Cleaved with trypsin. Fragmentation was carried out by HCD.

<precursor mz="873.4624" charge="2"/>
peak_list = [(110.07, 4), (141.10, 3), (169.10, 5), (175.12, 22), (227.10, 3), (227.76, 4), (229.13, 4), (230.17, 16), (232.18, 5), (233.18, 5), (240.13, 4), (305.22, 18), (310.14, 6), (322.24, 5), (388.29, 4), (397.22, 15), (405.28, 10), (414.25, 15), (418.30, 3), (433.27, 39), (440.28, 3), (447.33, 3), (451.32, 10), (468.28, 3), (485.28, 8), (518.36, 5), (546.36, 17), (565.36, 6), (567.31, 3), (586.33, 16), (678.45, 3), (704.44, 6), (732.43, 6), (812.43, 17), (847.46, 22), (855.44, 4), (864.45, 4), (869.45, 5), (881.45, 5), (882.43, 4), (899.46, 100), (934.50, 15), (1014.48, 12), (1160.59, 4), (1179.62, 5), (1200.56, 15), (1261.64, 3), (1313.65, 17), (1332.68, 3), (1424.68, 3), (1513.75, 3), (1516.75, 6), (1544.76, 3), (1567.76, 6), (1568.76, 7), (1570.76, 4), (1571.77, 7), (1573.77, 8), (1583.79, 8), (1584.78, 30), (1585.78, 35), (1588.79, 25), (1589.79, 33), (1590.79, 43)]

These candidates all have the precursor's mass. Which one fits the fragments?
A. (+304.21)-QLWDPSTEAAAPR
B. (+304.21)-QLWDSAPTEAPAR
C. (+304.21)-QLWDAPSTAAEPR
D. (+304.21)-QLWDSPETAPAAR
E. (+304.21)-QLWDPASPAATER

D, sequence (+304.21)-QLWDSPETAPAAR.

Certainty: 99%
Annotated peaks:
141.10 internal AP-CO
169.10 internal AP
175.12 y1
227.10 internal PE
229.13 y2-NH3
240.13 internal APA
305.22 cleaved tag
397.22 y4-NH3
405.28 a1
414.25 y4
433.27 b1
485.28 y5
518.36 a2
546.36 b2
586.33 y6
704.44 a3
732.43 b3
812.43 y8
847.46 b4
864.45 prec-H2O++
881.45 y9-H2O
882.43 y9-NH3
899.46 y9
934.50 b5
1014.48 y10
1160.59 b7
1200.56 y11
1261.64 b8
1313.65 y12
1332.68 b9